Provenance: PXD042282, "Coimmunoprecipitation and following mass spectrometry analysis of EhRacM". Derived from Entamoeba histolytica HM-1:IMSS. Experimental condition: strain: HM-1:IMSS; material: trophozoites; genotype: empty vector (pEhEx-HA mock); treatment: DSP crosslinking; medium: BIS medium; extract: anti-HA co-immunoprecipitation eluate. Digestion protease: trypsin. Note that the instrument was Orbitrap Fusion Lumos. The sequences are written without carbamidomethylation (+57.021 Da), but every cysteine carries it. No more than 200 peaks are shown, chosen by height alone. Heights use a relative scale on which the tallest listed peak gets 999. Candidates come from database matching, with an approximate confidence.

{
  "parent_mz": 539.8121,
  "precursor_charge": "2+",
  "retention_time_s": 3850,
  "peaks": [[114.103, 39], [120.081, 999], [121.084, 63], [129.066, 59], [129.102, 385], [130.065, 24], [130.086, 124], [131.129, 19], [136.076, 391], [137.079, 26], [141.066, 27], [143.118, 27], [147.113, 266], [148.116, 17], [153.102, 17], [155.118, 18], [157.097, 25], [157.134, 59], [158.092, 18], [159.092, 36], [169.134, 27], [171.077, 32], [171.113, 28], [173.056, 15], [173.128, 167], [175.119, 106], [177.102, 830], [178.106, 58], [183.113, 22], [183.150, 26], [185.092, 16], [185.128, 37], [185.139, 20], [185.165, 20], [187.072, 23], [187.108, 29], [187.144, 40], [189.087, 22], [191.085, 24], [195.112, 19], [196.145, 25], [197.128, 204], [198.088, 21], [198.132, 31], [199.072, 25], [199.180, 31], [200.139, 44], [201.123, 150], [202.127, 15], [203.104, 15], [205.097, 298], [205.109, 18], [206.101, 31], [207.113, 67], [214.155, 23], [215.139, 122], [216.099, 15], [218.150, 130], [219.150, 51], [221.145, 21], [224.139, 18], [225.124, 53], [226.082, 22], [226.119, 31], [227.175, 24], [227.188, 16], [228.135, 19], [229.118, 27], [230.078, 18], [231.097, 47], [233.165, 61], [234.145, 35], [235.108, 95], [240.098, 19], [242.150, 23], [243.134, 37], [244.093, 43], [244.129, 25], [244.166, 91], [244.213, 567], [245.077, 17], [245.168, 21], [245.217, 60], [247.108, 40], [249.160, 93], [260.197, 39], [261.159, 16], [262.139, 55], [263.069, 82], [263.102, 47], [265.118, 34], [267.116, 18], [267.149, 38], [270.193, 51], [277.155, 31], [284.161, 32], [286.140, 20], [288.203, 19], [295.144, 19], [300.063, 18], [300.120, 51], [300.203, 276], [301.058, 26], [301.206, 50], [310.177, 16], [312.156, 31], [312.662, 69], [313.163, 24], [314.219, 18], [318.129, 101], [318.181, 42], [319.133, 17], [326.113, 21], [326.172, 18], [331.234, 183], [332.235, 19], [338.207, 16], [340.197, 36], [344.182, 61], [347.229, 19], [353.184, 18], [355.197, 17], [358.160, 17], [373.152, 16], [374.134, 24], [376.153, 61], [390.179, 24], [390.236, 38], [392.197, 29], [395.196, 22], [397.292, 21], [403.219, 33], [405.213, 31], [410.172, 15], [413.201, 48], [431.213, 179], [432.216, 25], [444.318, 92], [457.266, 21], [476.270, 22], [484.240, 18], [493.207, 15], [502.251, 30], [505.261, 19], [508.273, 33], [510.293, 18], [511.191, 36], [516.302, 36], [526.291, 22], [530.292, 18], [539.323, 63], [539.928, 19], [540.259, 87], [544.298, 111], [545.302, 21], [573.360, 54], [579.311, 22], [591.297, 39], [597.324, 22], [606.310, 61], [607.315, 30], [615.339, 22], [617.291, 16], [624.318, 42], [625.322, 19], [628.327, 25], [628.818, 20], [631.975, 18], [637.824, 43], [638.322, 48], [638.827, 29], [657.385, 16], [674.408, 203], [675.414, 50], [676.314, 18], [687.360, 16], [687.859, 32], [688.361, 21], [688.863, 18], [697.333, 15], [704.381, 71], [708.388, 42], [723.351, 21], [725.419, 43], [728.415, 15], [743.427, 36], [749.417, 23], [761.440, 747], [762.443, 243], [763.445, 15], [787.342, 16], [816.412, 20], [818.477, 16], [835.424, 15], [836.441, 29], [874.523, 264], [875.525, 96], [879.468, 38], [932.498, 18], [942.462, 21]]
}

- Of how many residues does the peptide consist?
  Length: 10 residues.

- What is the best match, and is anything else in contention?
  1. GFISTEILAK (0.99)

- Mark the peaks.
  {"147.113": "y1", "218.150": "y2", "331.234": "y3", "444.318": "y4", "573.360": "y5", "674.408": "y6", "761.440": "y7", "874.523": "y8", "205.097": "b2", "318.181": "b3", "405.213": "b4", "129.102": "y1-H2O", "130.086": "y1-NH3", "200.139": "y2-H2O", "201.123": "y2-NH3", "657.385": "y6-NH3", "743.427": "y7-H2O", "617.291": "b6-H2O", "177.102": "a2", "157.134": "internal LA-CO", "171.077": "internal ST-H2O", "185.128": "internal LA", "189.087": "internal ST", "199.180": "internal IL-CO", "203.104": "internal TE-CO", "215.139": "internal EI-CO", "225.124": "internal EI-H2O", "227.175": "internal IL", "231.097": "internal TE", "233.165": "internal FI-CO", "243.134": "internal EI", "261.159": "internal FI", "300.120": "internal STE-H2O", "318.129": "internal STE", "326.172": "internal TEI-H2O", "344.182": "internal TEI", "431.213": "internal ISTE", "457.266": "internal TEIL", "120.081": "Imm-F", "121.084": "Imm-F+i", "148.116": "y1+i", "178.106": "a2+i", "202.127": "y2-NH3+i", "206.101": "b2+i", "319.133": "internal STE+i", "332.235": "y3+i", "432.216": "internal ISTE+i", "675.414": "y6+i", "762.443": "y7+i", "763.445": "y7+2i", "875.525": "y8+i"}

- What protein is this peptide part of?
  Uncharacterized protein (EHI_142210, C4LW65), residues 119 to 128.

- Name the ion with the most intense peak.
  That's Imm-F at m/z 120.081, in other words the immonium ion of phenylalanine.

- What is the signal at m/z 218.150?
  Peak at m/z 218.150, assigned y2: the last 2 residues (AK), charge 1+.